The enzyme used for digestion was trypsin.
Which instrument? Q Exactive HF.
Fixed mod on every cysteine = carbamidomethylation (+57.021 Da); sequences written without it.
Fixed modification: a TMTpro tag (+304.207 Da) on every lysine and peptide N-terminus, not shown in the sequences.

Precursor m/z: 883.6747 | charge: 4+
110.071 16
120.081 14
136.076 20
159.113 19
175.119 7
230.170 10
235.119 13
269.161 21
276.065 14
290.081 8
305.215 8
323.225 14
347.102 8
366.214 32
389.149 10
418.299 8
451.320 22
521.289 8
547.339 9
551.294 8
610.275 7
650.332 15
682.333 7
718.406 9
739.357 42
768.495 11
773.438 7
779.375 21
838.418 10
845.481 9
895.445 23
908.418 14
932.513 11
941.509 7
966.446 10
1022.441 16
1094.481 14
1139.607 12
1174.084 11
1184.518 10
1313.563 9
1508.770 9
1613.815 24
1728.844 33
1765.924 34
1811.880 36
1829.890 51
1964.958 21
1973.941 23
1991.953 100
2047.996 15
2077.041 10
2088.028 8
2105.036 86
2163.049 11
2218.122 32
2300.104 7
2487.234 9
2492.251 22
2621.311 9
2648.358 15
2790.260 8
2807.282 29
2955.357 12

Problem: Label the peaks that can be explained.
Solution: y2 +HL at 269.161; y3 +P at 366.214; y5 +AN at 551.294; y6 +M at 682.333; y7 +G at 739.357; y8 +V at 838.418; y9 +G at 895.445; y11 +CE at 1184.518; y12 +E at 1313.563; b2 +SE at 521.289; b3 +E at 650.332; b4 +E at 779.375; b5 +E at 908.418; b7 +DA at 1094.481; b9 +SK at 1613.815; b10 +D at 1728.844; b11 +T at 1829.890; b11-18 at 1811.880; b13-18 at 2088.028; CEG internal at 347.102; immonium H at 110.071; immonium Y at 136.076; cleaved tag at 305.215

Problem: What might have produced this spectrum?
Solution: SEEEEDASKDTYIIECEGVGMANPHL, confident, 99%

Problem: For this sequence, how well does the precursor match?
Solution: A theoretical m/z of 883.6742 puts the error at +0.5 ppm.

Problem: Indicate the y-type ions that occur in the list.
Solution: y2, y3, y5, y6, y7, y8, y9, y11 and y12.

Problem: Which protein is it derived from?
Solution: RNA 3'-terminal phosphate cyclase (Rtca, A0A8I6AF49), residues 341 to 366.